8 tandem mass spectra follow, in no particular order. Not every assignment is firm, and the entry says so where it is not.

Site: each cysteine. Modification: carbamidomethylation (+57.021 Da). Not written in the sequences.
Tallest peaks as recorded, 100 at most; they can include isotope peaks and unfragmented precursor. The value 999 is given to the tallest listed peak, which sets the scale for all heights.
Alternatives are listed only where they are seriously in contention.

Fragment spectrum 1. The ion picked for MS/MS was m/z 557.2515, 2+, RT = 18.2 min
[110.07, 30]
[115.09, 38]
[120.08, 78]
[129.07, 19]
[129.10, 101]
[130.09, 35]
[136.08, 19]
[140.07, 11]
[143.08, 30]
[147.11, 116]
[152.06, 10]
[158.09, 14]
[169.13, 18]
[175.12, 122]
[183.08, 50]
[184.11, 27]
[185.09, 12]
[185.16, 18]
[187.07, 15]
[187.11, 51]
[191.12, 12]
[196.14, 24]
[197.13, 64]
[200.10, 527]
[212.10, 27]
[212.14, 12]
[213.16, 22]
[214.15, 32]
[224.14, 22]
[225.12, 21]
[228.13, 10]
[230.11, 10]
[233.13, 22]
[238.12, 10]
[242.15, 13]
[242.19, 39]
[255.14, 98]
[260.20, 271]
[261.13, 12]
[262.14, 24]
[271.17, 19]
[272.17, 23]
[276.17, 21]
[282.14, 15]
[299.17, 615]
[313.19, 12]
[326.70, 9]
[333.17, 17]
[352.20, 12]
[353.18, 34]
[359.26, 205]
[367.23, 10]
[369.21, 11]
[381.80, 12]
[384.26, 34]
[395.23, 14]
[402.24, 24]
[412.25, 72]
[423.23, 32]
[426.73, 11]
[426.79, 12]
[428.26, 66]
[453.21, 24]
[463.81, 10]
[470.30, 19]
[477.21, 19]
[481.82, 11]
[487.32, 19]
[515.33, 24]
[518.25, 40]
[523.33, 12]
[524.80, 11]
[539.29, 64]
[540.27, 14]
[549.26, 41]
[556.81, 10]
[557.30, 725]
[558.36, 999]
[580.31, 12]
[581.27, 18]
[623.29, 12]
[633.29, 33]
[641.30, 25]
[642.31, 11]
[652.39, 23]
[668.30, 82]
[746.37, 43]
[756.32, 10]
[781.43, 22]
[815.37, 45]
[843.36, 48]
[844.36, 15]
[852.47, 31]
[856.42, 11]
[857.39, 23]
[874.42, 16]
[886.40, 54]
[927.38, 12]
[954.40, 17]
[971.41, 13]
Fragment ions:
m/z 175.12: y1+ +R
m/z 276.17: y2+ +T
m/z 423.23: y3+ +F
m/z 641.30: y4+ +W[+31.9898]
m/z 756.32: y5+ +D
m/z 843.36: y6+ +S
m/z 971.41: y7+ +Q
m/z 143.08: b2+ +AA
m/z 158.09: y1-NH3+
m/z 623.29: y4-H2O+
m/z 954.40: y7-NH3+
m/z 477.21: y7-H2O++
m/z 115.09: a2+
m/z 120.08: immonium F
m/z 642.31: y4+ M+1
m/z 844.36: y6+ M+1
ID: AAQSDW[+31.9898]FTR
How sure: 40%

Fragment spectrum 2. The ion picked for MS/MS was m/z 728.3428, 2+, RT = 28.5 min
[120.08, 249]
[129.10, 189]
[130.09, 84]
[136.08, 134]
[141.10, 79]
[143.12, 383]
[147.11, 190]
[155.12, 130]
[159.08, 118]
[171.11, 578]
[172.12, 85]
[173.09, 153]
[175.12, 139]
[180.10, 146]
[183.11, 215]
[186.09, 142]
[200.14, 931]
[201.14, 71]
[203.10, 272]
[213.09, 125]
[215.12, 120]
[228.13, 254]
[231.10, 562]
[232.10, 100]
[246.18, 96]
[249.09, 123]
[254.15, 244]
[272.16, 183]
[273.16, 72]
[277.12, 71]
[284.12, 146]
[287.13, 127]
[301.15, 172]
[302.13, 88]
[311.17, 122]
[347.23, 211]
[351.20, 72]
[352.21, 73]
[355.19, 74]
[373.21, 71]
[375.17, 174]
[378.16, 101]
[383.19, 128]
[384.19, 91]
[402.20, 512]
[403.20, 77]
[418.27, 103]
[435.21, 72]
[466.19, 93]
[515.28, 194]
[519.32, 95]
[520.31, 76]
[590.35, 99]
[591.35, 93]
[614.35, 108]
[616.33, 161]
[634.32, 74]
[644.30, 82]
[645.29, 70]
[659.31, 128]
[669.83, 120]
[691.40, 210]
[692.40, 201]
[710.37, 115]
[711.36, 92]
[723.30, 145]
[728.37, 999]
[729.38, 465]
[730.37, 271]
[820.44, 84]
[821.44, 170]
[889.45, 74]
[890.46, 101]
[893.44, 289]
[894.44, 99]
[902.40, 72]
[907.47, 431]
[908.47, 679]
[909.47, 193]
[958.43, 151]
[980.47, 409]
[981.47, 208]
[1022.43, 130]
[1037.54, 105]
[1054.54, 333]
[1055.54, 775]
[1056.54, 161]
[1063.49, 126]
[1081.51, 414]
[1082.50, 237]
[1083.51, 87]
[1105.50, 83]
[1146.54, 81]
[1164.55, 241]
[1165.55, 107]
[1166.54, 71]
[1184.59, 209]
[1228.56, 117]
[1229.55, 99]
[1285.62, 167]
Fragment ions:
m/z 147.11: y1+ +K
m/z 301.15: y3+ +N[-17.0265]G
m/z 402.20: y4+ +T
m/z 515.28: y5+ +L
m/z 616.33: y6+ +T
m/z 730.37: y7+ +N
m/z 893.44: y8+ +Y
m/z 980.47: y9+ +S
m/z 1081.51: y10+ +T
m/z 1228.56: y11+ +M[+15.9949]
m/z 228.13: b2+ +NL
m/z 375.17: b3+ +M[+15.9949]
m/z 129.10: y1-H2O+
m/z 130.09: y1-NH3+
m/z 284.12: y3-NH3+
m/z 1063.49: y10-H2O+
m/z 1164.55: y11-CH4SO+
m/z 311.17: b3-CH4SO+
m/z 200.14: a2+
m/z 466.19: internal TSYN
m/z 136.08: immonium Y
m/z 201.14: a2+ M+1
m/z 403.20: y4+ M+1
m/z 894.44: y8+ M+1
m/z 981.47: y9+ M+1
m/z 1165.55: y11-CH4SO+ M+1
ID: NLM[+15.9949]TSYNTLTN[-17.0265]GK
How sure: 75%

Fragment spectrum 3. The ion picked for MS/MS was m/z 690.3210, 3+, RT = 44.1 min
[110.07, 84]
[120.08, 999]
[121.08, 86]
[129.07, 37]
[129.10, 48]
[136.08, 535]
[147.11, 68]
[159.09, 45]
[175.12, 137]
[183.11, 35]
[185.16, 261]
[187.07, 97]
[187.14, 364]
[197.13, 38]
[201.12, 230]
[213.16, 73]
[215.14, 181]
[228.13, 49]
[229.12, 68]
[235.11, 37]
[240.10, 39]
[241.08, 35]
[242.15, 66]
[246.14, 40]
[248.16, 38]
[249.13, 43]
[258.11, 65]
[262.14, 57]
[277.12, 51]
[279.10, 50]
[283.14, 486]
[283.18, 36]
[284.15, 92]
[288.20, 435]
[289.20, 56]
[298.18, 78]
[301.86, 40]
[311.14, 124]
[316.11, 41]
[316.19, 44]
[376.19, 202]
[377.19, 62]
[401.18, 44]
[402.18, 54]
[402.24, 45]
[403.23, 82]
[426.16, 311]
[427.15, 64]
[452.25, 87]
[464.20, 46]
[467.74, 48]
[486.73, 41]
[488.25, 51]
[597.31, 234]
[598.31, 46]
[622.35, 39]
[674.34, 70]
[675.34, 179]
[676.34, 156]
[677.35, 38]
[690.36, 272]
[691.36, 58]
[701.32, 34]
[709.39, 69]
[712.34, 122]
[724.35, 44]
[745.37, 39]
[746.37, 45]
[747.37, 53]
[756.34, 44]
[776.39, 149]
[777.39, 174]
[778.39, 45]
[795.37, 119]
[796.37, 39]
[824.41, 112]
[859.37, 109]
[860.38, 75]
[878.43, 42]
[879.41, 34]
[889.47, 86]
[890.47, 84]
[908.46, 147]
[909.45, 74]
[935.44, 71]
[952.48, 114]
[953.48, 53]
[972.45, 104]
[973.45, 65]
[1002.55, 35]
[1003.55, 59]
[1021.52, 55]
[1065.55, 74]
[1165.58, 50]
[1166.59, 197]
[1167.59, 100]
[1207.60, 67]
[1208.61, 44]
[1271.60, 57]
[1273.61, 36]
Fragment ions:
m/z 175.12: y1+ +R
m/z 288.20: y2+ +L
m/z 403.23: y3+ +D
m/z 597.31: y5+ +GH
m/z 712.34: y6+ +D
m/z 859.37: y7+ +M[+15.9949]
m/z 972.45: y8+ +L
m/z 486.73: y8++
m/z 1271.60: y11+ +GEI
m/z 311.14: b2+ +FY
m/z 426.16: b3+ +D
m/z 795.37: y7-CH4SO+
m/z 908.46: y8-CH4SO+
m/z 1207.60: y11-CH4SO+
m/z 756.34: y13-NH3++
m/z 283.14: a2+
m/z 187.07: internal EG
m/z 201.12: internal DI-CO
m/z 229.12: internal DI
m/z 240.10: internal QE-H2O
m/z 242.15: internal IQ
m/z 258.11: internal QE
m/z 279.10: internal YD
m/z 316.11: internal EGE
m/z 110.07: immonium H
m/z 120.08: immonium F
m/z 136.08: immonium Y
m/z 121.08: immonium F M+1
m/z 284.15: a2+ M+1
m/z 289.20: y2+ M+1
m/z 796.37: y7-CH4SO+ M+1
m/z 860.38: y7+ M+1
m/z 909.45: y8-CH4SO+ M+1
m/z 973.45: y8+ M+1
ID: FYDIQEGEILM[+15.9949]DGHDLR picked at isotope +2
How sure: 65%
Other candidates: FYDIQ[+0.9840]EGEILM[+15.9949]DGHDLR picked at isotope +1 - 35%

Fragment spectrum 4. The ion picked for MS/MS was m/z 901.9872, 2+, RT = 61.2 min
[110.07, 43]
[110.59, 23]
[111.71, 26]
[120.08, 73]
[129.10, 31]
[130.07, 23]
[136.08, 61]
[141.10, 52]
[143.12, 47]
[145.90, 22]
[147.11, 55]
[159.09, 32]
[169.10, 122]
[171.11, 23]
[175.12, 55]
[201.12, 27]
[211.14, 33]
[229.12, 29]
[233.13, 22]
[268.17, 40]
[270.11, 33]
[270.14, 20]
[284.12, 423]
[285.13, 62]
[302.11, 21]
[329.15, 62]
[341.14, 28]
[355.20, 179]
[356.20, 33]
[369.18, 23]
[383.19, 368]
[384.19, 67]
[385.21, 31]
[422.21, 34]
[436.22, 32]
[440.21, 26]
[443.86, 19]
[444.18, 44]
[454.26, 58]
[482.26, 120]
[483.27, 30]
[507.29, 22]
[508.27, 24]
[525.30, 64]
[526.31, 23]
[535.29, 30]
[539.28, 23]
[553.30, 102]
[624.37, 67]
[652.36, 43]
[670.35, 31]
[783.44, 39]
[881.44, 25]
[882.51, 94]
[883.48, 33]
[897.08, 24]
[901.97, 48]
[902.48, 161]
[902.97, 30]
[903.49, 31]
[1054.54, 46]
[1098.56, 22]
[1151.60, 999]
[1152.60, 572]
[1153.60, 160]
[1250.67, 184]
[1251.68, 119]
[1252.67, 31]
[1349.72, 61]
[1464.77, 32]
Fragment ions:
m/z 175.12: y1+ +R
m/z 329.15: y3+ +D[-18.0106]G
m/z 444.18: y4+ +D
m/z 670.35: y6+ +LL
m/z 783.44: y7+ +L
m/z 882.51: y8+ +V
m/z 1054.54: y10+ +GD
m/z 1151.60: y11+ +P
m/z 1250.67: y12+ +V
m/z 1349.72: y13+ +V
m/z 1464.77: y14+ +D
m/z 171.11: b2+ +GL
m/z 268.17: b3+ +P
m/z 553.30: b6+ +ADV
m/z 652.36: b7+ +V
m/z 436.22: b5-H2O+
m/z 535.29: b6-H2O+
m/z 143.12: a2+
m/z 624.37: a7+
m/z 141.10: internal PA-CO
m/z 169.10: internal PA
m/z 201.12: internal LD-CO
m/z 211.14: internal LP
m/z 229.12: internal LD
m/z 270.11: internal PGD
m/z 284.12: internal PAD
m/z 369.18: internal VPGD
m/z 383.19: internal PADV
m/z 385.21: internal ADVV
m/z 482.26: internal PADVV
m/z 285.13: internal PAD M+1
m/z 384.19: internal PADV M+1
m/z 483.27: internal PADVV M+1
m/z 1152.60: y11+ M+1
m/z 1153.60: y11+ M+2
m/z 1251.68: y12+ M+1
m/z 1252.67: y12+ M+2
ID: GLPADVVPGDVLLLDD[-18.0106]GR
How sure: 85%
Chemical formula: C80H131N21O26
Mass error: +1.3 ppm
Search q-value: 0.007
Stretches of unproven order: G1-L2, G9-D10, D16-G17

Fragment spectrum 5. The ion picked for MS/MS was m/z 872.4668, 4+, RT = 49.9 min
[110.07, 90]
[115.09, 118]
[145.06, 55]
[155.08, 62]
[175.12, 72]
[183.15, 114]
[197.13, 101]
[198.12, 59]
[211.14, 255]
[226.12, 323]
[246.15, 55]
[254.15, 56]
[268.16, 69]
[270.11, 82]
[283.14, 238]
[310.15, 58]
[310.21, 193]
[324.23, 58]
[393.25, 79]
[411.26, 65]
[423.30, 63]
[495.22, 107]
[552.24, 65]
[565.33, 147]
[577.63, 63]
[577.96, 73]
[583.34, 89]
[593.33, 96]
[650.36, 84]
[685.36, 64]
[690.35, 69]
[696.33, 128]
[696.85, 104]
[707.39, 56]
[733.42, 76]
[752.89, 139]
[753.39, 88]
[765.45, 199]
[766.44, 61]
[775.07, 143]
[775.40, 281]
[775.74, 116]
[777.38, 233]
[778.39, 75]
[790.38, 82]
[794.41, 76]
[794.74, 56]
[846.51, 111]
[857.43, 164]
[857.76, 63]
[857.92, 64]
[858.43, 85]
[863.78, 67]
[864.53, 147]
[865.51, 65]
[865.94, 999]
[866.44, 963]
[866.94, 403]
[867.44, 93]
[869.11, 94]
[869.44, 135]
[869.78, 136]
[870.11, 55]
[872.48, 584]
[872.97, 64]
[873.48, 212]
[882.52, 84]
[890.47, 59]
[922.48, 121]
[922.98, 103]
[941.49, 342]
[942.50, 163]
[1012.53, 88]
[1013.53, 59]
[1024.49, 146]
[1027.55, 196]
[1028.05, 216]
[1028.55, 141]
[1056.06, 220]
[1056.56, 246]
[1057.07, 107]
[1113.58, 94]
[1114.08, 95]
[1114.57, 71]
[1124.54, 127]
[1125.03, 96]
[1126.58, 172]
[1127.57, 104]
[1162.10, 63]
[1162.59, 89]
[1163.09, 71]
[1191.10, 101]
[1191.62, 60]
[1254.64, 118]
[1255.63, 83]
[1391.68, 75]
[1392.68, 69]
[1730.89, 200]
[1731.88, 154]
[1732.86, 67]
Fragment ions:
m/z 175.12: y1+ +R
m/z 246.15: y2+ +A
m/z 707.39: y6+
m/z 941.49: y8+ +PH
m/z 1012.53: y9+ +A
m/z 1126.58: y10+ +N
m/z 1254.64: y11+ +Q
m/z 1391.68: y12+ +H
m/z 752.89: y13++ +I
m/z 1730.89: y15+ +PE
m/z 865.94: y15++
m/z 577.63: y15+++
m/z 922.48: y16++ +I
m/z 1027.55: y18++ +PL
m/z 685.36: y18+++
m/z 1056.06: y19++ +G
m/z 1113.58: y20++ +N[+0.9840]
m/z 1162.10: y21++ +P
m/z 775.07: y21+++
m/z 869.11: y24+++ +PQG
m/z 211.14: b2+ +LP
m/z 310.21: b3+ +V
m/z 423.30: b4+ +I
m/z 882.52: b9+
m/z 690.35: y6-NH3+
m/z 857.43: y15-NH3++
m/z 765.45: b8-H2O+
m/z 864.53: b9-H2O+
m/z 183.15: a2+
m/z 155.08: internal GP
m/z 197.13: internal PV
m/z 198.12: internal PQ-CO
m/z 226.12: internal PQ
m/z 268.16: internal GPL
m/z 270.11: internal GPN[+0.9840]
m/z 283.14: internal PQG
m/z 324.23: internal PLI
m/z 411.26: internal PVIT
m/z 495.22: internal PQGPN[+0.9840]
m/z 552.24: internal PQGPN[+0.9840]G
m/z 583.34: internal PVITTA
m/z 593.33: internal PN[+0.9840]GPLI
m/z 110.07: immonium H
m/z 577.96: y15+++ M+1
m/z 753.39: y13++ M+1
m/z 775.40: y21+++ M+1
m/z 775.74: y21+++ M+2
m/z 866.44: y15++ M+1
m/z 866.94: y15++ M+2
m/z 867.44: y15++ M+3
m/z 869.44: y24+++ M+1
m/z 869.78: y24+++ M+2
m/z 870.11: y24+++ M+3
m/z 922.98: y16++ M+1
m/z 942.50: y8+ M+1
m/z 1013.53: y9+ M+1
m/z 1028.05: y18++ M+1
m/z 1028.55: y18++ M+2
m/z 1056.56: y19++ M+1
m/z 1057.07: y19++ M+2
m/z 1114.08: y20++ M+1
m/z 1114.57: y20++ M+2
m/z 1162.59: y21++ M+1
m/z 1163.09: y21++ M+2
m/z 1392.68: y12+ M+1
m/z 1731.88: y15+ M+1
ID: LPVITTASVPQGPN[+0.9840]GPLIPEIHQNAPHAQYVAR
How sure: 90%
Chemical formula: C157H248N44O46
Mass error: -1.1 ppm
Stretches of unproven order: L1-P2, T5-V9, P10-G12, P16-L17, P19-E20, P26-H27, A28-V31

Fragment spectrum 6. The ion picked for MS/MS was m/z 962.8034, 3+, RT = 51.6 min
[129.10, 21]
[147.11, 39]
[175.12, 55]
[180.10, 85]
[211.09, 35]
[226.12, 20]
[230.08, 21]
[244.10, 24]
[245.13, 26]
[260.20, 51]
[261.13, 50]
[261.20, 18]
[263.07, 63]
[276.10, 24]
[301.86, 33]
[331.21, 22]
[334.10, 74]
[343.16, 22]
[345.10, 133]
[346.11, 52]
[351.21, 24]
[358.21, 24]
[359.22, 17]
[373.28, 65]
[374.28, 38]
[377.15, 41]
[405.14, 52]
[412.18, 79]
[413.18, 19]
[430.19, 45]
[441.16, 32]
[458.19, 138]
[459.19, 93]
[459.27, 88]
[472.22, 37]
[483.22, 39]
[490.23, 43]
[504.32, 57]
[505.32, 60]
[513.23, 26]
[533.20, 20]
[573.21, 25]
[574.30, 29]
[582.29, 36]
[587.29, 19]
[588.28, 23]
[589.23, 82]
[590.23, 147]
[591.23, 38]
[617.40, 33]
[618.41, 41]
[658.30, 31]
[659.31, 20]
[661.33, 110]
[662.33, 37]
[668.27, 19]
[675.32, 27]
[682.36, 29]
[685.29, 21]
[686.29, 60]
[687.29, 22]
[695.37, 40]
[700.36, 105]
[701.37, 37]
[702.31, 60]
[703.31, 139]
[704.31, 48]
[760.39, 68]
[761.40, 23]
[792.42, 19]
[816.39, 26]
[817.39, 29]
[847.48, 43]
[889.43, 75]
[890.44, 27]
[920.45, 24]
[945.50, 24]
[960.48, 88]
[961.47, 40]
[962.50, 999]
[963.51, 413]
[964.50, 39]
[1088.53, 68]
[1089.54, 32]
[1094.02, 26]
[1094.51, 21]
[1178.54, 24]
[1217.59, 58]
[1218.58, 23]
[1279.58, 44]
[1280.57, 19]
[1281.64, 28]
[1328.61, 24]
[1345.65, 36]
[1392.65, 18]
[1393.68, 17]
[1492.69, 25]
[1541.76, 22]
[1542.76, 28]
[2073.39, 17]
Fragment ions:
m/z 175.12: y1+ +R
m/z 331.21: y3+ +GV
m/z 459.27: y4+ +Q
m/z 574.30: y5+ +D
m/z 661.33: y6+ +S
m/z 760.39: y7+ +V
m/z 889.43: y8+ +E
m/z 960.48: y9+ +A
m/z 1088.53: y10+ +Q
m/z 1217.59: y11+ +E
m/z 1345.65: y12+ +Q
m/z 1492.69: y13+ +M[+15.9949]
m/z 1094.02: y21++
m/z 261.13: b2+ +IM[+15.9949]
m/z 490.23: b5+ +TGA
m/z 587.29: b6+ +P
m/z 700.36: b7+ +I
m/z 1541.76: b16+
m/z 1328.61: y12-NH3+
m/z 472.22: b5-H2O+
m/z 682.36: b7-H2O+
m/z 226.12: internal GAP
m/z 377.15: internal M[+15.9949]TGA
m/z 405.14: internal M[+15.9949]QE
m/z 430.19: internal VSDQ
m/z 458.19: internal EQAE
m/z 533.20: internal M[+15.9949]QEQ
m/z 662.33: y6+ M+1
m/z 701.37: b7+ M+1
m/z 761.40: y7+ M+1
m/z 890.44: y8+ M+1
m/z 1094.51: y21++ M+1
m/z 1542.76: b16+ M+1
ID: IM[+15.9949]TGAPIPAGAEAVVM[+15.9949]QEQAEVSDQGVR
How sure: 75%

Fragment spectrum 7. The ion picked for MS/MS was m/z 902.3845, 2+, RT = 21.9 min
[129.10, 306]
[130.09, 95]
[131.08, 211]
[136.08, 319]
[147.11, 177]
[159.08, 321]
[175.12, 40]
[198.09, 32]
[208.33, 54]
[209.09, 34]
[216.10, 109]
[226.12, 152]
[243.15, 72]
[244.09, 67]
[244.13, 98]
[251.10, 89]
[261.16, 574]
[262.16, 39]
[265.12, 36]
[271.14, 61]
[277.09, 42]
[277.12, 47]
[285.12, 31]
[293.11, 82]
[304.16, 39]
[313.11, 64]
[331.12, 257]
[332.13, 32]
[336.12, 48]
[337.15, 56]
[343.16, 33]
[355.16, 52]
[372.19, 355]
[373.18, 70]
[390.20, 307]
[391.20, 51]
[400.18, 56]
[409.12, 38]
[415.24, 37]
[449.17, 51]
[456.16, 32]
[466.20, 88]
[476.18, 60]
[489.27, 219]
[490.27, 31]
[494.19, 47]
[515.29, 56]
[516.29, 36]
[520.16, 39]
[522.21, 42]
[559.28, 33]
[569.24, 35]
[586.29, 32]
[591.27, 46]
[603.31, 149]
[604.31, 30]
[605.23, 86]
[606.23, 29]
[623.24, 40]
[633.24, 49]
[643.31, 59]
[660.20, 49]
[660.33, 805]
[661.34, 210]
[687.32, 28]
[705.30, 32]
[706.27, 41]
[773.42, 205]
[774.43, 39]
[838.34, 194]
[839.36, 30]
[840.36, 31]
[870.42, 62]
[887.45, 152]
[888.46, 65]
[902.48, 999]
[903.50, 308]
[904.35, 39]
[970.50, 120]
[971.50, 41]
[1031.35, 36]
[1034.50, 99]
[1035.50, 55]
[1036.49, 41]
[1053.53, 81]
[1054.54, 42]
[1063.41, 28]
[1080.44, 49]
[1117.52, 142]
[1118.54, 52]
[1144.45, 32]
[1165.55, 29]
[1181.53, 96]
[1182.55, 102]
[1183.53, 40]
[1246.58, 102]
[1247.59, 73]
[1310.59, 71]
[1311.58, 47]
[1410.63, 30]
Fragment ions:
m/z 147.11: y1+ +K
m/z 261.16: y2+ +N
m/z 390.20: y3+ +E
m/z 489.27: y4+ +V
m/z 603.31: y5+ +N
m/z 660.33: y6+ +G
m/z 773.42: y7+ +I
m/z 887.45: y8+ +N
m/z 1034.50: y9+ +M[+15.9949]
m/z 1165.55: y10+ +M
m/z 1031.35: b9+
m/z 1144.45: b10+ +I
m/z 129.10: y1-H2O+
m/z 130.09: y1-NH3+
m/z 243.15: y2-H2O+
m/z 244.13: y2-NH3+
m/z 372.19: y3-H2O+
m/z 586.29: y5-NH3+
m/z 643.31: y6-NH3+
m/z 870.42: y8-NH3+
m/z 970.50: y9-CH4SO+
m/z 216.10: internal EN-CO
m/z 244.09: internal EN
m/z 265.12: internal YE-CO
m/z 271.14: internal GNV
m/z 293.11: internal YE
m/z 336.12: internal GDY
m/z 343.16: internal NVE
m/z 400.18: internal GNVE
m/z 136.08: immonium Y
m/z 262.16: y2+ M+1
m/z 391.20: y3+ M+1
m/z 604.31: y5+ M+1
m/z 661.34: y6+ M+1
m/z 888.46: y8+ M+1
m/z 971.50: y9-CH4SO+ M+1
m/z 1035.50: y9+ M+1
ID: SSGDYEMM[+15.9949]NIGNVENK
How sure: 90%
Other candidates: SSGDYEM[+15.9949]MNIGNVENK - 10%
Chemical formula: C72H114N20O30S2
Mass error: +5.2 ppm
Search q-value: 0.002
Stretches of unproven order: S1-E6

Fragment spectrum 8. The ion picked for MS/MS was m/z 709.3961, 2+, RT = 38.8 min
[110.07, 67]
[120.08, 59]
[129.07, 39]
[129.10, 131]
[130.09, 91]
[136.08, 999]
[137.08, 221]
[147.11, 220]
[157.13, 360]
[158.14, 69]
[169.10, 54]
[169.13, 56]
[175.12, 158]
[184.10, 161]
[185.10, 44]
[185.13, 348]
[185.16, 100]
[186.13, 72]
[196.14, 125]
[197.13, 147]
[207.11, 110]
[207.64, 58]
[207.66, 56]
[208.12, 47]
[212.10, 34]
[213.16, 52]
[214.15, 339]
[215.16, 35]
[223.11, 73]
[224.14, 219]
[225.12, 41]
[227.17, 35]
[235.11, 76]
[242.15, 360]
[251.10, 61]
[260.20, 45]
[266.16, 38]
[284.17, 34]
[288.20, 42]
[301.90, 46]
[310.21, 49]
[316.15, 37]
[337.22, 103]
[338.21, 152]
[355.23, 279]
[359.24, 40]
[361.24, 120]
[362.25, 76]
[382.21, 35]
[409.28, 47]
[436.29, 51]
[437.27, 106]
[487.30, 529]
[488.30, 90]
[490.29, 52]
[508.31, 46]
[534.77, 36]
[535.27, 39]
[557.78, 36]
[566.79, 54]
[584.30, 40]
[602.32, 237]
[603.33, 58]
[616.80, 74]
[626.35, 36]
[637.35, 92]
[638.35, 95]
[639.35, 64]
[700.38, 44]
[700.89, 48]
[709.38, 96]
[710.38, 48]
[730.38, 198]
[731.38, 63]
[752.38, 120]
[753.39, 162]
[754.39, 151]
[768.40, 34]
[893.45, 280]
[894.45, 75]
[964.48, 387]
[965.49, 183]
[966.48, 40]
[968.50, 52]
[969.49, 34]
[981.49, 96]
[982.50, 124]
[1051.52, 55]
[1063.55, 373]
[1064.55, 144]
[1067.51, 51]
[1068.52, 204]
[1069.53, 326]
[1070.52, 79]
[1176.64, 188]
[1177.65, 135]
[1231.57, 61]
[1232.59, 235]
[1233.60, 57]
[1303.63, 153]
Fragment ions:
m/z 175.12: y1+ +R
m/z 288.20: y2+ +I
m/z 359.24: y3+ +A
m/z 487.30: y5+ +GA
m/z 602.32: y6+ +N[+0.9840]
m/z 730.38: y7+ +Q
m/z 893.45: y8+ +Y
m/z 964.48: y9+ +A
m/z 1063.55: y10+ +V
m/z 1176.64: y11+ +I
m/z 242.15: b2+ +QL
m/z 355.23: b3+ +I
m/z 224.14: b2-H2O+
m/z 225.12: b2-NH3+
m/z 337.22: b3-H2O+
m/z 338.21: b3-NH3+
m/z 436.29: b4-H2O+
m/z 437.27: b4-NH3+
m/z 508.31: b5-NH3+
m/z 214.15: a2+
m/z 700.38: precursor-H2O++
m/z 129.07: internal GA
m/z 157.13: internal AI-CO
m/z 185.13: internal AI
m/z 185.16: internal IV-CO
m/z 207.11: internal AY-CO
m/z 213.16: internal IV
m/z 227.17: internal LI
m/z 235.11: internal AY
m/z 136.08: immonium Y
m/z 137.08: immonium Y M+1
m/z 158.14: internal AI-CO M+1
m/z 186.13: internal AI M+1
m/z 215.16: a2+ M+1
m/z 488.30: y5+ M+1
m/z 603.33: y6+ M+1
m/z 731.38: y7+ M+1
m/z 894.45: y8+ M+1
m/z 965.49: y9+ M+1
m/z 966.48: y9+ M+2
m/z 1064.55: y10+ M+1
m/z 1177.65: y11+ M+1
ID: QLIVAYQN[+0.9840]GAAIR
How sure: 99%
Chemical formula: C63H104N18O19
Mass error: +3.6 ppm
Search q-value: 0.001
Stretches of unproven order: Q1-L2, G9-A10

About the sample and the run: The sample was digested using trypsin. Fragmentation by HCD; spectra measured on Q Exactive.